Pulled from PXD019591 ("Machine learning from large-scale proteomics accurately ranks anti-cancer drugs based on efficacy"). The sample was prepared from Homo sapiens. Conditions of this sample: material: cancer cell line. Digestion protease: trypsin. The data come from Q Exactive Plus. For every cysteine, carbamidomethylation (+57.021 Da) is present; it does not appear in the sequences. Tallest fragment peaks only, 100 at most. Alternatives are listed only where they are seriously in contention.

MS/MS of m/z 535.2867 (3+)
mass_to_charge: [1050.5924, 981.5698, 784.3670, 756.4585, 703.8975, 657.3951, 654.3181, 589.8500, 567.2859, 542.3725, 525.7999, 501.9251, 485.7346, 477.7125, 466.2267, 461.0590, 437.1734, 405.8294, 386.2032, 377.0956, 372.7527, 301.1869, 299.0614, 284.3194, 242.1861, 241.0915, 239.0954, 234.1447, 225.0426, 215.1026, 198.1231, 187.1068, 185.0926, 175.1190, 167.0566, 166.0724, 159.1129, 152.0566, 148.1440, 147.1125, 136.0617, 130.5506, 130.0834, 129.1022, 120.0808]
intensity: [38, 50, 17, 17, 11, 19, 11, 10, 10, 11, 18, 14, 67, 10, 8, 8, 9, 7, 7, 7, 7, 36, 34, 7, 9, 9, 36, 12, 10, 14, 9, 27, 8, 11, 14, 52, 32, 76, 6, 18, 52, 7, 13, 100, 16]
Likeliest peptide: VDLKS(ph)PQVDIKGPK [99%]
Theoretical neutral mass: 1602.8382 Da; Precursor error: +0.0 ppm; Intensity explained: 38%; Cleavages seen: 7 of 13; Organism: Homo sapiens; Precursor neutral mass: 1602.838 Da; Residues the ladder does not order: V1-D2, L3-S5, P6-Q7, I10-K11, G12-P13
Assignments: 129.10 is y1-H2O; 981.57 is y9; 1050.59 is y10-H3PO4; 301.19 is y3; 187.11 is a2; 657.40 is y6; 525.80 is y10-H3PO4++; 147.11 is y1; 756.46 is y7; 215.10 is b2; 703.90 is y13-H3PO4++; 542.37 is y5; 589.85 is y11-H3PO4++